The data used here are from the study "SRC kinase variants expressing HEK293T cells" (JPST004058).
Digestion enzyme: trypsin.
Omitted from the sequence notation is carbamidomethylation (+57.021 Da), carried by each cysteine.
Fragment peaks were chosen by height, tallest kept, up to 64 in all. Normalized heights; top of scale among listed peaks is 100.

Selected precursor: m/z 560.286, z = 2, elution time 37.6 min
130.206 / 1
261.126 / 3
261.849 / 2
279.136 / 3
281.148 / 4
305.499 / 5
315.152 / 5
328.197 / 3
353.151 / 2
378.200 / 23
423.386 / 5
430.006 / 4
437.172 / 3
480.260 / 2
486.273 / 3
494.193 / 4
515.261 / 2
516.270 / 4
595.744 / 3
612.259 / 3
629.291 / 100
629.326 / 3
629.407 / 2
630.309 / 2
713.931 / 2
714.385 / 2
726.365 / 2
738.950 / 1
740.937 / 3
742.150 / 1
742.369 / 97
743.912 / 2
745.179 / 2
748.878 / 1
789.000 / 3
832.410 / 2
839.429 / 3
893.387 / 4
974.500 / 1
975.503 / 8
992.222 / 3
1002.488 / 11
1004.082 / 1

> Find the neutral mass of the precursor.
Evaluating 2 × (m/z − 1.00728) gives 1118.557 Da.

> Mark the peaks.
y2: 281.148
b5(2+): 315.152
y3: 378.200
b5-NH3: 612.259
b5: 629.291
b6: 742.369
b7: 839.429
b8: 1002.488

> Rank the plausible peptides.
RDIEDIPYV, 0.99

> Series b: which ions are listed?
b5, b6, b7 and b8.

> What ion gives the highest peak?
You are looking at b5 at m/z 629.291, which corresponds to the first 5 residues (RDIED), charge 1+.